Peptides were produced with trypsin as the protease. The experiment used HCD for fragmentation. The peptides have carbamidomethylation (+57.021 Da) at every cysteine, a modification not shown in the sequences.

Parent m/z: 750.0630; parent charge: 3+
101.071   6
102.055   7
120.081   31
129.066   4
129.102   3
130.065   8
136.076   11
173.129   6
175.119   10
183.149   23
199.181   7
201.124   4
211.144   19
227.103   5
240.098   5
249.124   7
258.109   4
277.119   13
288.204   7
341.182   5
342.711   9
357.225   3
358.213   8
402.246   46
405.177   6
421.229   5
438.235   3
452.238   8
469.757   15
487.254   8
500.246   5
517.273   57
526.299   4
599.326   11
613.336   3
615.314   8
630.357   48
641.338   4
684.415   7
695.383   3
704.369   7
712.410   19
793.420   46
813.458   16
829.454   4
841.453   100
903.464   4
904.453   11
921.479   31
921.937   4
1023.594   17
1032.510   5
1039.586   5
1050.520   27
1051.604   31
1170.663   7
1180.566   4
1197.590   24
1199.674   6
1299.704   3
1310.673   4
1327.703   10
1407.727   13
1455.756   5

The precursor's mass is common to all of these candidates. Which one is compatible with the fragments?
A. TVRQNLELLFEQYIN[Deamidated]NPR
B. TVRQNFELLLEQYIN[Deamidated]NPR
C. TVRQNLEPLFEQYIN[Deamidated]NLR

C (TVRQNLEPLFEQYIN[Deamidated]NLR). Matching b and y ions: 9 for A, 4 for B and 22 for C.

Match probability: 90%
Other candidates: TVRQNLEPLFEQYINN[Deamidated]LR, probability 5%
Assigned peaks (best match):
175.12  y1
288.20  y2
402.25  y3
517.27  y4
630.36  y5
793.42  y6
921.48  y7
1050.52  y8
1197.59  y9
1310.67  y10
1407.73  y11
704.37  y11^2
201.12  b2
357.23  b3
599.33  b5
712.41  b6
841.45  b7
421.23  b7^2
469.76  b8^2
526.30  b9^2
1327.70  b11
1455.76  b12
500.25  y4-17
613.34  y5-17
904.45  y7-17
1032.51  y8-18
1180.57  y9-17
695.38  b6-17
173.13  a2
684.42  a6
813.46  a7
1299.70  a11
183.15  int. PL-28
211.14  int. PL
227.10  int. EP
240.10  int. EQ-18
249.12  int. FE-28
258.11  int. EQ
277.12  int. FE
358.21  int. PLF
405.18  int. FEQ
487.25  int. EPLF
615.31  int. PLFEQ
101.07  immonium Q
102.06  immonium E
120.08  immonium F
136.08  immonium Y